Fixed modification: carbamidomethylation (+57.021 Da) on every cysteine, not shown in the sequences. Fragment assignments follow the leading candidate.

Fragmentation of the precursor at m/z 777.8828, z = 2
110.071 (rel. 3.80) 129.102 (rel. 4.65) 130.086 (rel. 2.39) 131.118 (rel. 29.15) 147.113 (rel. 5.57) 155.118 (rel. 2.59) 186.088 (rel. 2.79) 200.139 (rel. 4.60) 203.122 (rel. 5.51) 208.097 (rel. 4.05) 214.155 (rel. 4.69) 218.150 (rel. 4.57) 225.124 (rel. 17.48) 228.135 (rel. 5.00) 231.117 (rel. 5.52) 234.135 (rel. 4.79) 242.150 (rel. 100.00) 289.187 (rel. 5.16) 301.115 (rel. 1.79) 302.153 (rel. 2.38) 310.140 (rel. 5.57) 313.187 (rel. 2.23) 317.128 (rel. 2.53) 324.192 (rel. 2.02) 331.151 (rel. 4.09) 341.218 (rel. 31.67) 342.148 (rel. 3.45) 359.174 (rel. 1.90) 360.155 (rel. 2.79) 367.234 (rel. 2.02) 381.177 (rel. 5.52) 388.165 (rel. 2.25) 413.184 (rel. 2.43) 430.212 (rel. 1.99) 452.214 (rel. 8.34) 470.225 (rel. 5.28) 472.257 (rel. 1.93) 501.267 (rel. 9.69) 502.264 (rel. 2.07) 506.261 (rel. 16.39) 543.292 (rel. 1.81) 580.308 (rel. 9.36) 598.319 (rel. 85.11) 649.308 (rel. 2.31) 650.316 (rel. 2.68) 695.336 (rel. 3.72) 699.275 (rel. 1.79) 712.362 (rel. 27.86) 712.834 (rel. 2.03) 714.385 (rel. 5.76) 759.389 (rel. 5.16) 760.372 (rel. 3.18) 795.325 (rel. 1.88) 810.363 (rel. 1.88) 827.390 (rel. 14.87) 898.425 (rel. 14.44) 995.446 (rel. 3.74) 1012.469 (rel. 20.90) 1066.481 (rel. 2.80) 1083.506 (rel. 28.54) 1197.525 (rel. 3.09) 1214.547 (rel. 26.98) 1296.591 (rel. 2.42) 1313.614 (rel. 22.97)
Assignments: 242.150 [b2]; 598.319 [y6]; 341.218 [b3]; 1083.506 [y11]; 712.362 [y7]; 1214.547 [y12]; 1313.614 [y13]; 1012.469 [y10]; 225.124 [b2-NH3]; 827.390 [y8]; 898.425 [y9]; 501.267 [y5]; 580.308 [y6-H2O]; 452.214 [internal-PPDAA]; 147.113 [y1]; 310.140 [internal-PPD]; 381.177 [internal-PPDA]; 231.117 [internal-VM]; 203.122 [internal-VM-CO]; 289.187 [y3]; 228.135 [internal-QV]; 214.155 [a2]; 129.102 [y1-H2O]; 200.139 [y2-H2O]; 218.150 [y2]; 995.446 [y10-NH3]; 695.336 [y7-NH3]; 1197.525 [y12-NH3]; 1066.481 [y11-NH3]; 186.088 [internal-AN]; 317.128 [internal-MAN]; 1296.591 [y13-NH3]; 130.086 [y1-NH3]; 302.153 [internal-VMA]; 388.165 [internal-MANA]; 712.834 [y14-NH3^2]; 324.192 [b3-NH3]; 430.212 [internal-QVMA]; 472.257 [b4]; 359.174 [internal-QVM]; 810.363 [y8-NH3]; 543.292 [b5]; 301.115 [internal-NAD]
Putative peptide: LQVMANADNPPDAAK - confident
PTMs: none; Molecular formula: C65H107N19O23S; Error: +0.2 ppm; Explained intensity: 83%; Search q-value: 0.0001; Protein: Pyruvate, phosphate dikinase (GQ588_03370, A0A857DGC1); Stretches of unproven order: L1-Q2, P11-D12

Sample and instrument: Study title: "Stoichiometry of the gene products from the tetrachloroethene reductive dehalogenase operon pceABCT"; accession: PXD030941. Sample from Dehalobacter restrictus. Protease for the digest: trypsin. Acquired on Orbitrap Exploris 480 with HCD.